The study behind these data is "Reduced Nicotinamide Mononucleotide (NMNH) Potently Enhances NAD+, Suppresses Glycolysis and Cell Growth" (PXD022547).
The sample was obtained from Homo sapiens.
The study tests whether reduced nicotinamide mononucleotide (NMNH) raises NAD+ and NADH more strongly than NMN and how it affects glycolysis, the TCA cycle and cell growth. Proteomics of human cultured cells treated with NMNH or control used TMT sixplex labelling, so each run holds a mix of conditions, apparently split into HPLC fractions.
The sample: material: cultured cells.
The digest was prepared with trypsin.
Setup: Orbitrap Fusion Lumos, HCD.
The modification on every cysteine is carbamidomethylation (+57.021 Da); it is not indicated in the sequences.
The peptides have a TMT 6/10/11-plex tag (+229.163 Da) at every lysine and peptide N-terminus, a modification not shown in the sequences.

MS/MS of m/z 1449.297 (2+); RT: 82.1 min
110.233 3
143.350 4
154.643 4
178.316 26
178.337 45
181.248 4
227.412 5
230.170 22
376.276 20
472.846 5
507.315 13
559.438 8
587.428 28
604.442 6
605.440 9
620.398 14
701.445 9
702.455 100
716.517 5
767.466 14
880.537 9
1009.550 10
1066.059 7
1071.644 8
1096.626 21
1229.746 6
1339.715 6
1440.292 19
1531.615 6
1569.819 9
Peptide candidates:
1. KN(+0.98)GQLAASVETAGDSELFLMK (98%)
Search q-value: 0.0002
Ion assignments:
  376.28 y1
  507.32 y2
  620.40 y3
  767.47 y4
  880.54 y5
  1096.63 y7
  1339.72 y10
  1569.82 y12
  587.43 b1
  702.46 b2
  1071.64 b6
  1229.75 b8
  1066.06 b17 2+
  559.44 a1
  1440.29 precursor-H2O 2+
  230.17 cleaved tag